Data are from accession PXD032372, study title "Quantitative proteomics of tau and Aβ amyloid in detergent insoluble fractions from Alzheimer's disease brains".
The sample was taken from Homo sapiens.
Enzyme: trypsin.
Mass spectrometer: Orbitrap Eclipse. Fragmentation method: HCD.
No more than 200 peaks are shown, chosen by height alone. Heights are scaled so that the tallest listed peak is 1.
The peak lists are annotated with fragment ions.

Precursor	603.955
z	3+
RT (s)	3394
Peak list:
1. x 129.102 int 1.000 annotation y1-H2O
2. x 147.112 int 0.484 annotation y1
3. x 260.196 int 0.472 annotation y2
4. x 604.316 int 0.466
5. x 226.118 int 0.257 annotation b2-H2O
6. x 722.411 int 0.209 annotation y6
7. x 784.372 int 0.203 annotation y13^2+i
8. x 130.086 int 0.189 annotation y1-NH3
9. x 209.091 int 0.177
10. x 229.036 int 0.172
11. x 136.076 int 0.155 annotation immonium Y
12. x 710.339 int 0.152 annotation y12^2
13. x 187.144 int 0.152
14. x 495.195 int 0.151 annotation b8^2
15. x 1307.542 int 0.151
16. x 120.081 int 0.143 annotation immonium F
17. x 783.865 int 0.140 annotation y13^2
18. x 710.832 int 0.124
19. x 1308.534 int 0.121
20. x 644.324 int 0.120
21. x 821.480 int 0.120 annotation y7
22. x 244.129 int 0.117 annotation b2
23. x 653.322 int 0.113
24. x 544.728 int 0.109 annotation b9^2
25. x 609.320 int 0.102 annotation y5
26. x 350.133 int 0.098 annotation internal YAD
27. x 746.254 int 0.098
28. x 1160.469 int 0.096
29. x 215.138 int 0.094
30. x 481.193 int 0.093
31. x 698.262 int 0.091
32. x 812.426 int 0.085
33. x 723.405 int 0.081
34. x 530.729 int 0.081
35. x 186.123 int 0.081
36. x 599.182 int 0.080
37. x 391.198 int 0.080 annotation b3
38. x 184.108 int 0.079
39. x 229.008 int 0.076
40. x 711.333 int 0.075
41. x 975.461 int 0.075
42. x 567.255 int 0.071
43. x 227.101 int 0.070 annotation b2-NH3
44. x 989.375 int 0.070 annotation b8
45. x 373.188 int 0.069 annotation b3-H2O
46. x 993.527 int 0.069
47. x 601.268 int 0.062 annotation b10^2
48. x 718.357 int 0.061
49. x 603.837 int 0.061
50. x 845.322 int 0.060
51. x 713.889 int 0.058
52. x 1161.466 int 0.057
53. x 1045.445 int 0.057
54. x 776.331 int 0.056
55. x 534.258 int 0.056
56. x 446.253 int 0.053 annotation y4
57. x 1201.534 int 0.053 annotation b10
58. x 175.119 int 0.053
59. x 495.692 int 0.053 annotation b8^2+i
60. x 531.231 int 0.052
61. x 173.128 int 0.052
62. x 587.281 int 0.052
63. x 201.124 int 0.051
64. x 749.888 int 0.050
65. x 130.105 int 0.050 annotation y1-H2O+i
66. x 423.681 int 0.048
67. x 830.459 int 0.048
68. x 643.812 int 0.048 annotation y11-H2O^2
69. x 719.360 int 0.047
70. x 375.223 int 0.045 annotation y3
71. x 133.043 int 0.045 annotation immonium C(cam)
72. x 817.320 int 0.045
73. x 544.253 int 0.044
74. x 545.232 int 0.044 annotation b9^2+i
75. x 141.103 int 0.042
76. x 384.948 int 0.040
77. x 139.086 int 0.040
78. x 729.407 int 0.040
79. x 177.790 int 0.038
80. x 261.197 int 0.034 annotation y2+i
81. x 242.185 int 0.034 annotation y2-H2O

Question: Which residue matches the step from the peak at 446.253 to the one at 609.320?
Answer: The residue mass of tyrosine (Y) is 163.063, which matches the gap of 163.067.

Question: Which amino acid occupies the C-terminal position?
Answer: Residue: lysine (K).

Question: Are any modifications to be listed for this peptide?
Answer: Yes, the peptide has deamidation on N4 and carbamidomethylation on C6.

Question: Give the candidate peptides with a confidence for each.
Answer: DKFN[Deamidated]EC[Carbamidomethyl]GHVLYADIK
ID confidence: 0.85
Other possibilities: other, 0.15

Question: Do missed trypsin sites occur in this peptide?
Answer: 1 found, after K2.

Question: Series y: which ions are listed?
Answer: y1, y2, y3, y4, y5, y6, y7, y12 and y13.

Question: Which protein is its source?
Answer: Heterogeneous nuclear ribonucleoprotein M (HNRNPM, P52272), residues 671 to 685.